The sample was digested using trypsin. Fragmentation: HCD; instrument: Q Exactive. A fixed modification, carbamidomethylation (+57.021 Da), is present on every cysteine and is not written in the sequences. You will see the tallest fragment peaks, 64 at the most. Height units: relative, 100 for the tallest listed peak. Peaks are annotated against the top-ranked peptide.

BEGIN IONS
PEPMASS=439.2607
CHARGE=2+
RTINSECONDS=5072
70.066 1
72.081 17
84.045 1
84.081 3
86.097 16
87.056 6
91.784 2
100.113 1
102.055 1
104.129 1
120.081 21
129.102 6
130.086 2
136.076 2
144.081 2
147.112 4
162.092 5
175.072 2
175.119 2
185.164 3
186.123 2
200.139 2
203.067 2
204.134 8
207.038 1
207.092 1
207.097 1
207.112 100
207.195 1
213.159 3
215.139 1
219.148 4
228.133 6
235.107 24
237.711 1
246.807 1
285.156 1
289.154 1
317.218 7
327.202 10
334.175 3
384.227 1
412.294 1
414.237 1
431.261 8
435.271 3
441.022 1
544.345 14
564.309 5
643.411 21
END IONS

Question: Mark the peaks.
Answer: immonium V at 72.08, immonium K-NH3 at 84.08, immonium L/I at 86.10, immonium N at 87.06, immonium F at 120.08, y1-H2O at 129.10, y1-NH3 at 130.09, y1 at 147.11, internal VL-CO at 185.16, y2-H2O at 186.12, internal LN-CO at 200.14, y2 at 204.13, a2 at 207.11, internal VL at 213.16, internal LN at 228.13, b2 at 235.11, internal NLG at 285.16, y3 at 317.22, internal VLN at 327.20, b3 at 334.18, y4-NH3 at 414.24, y4 at 431.26, y5 at 544.35, y6 at 643.41

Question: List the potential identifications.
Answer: SFVLNLGK (0.99)

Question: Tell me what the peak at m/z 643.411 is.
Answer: Identity of m/z 643.411: y6 - the last 6 residues (VLNLGK), charge 1+.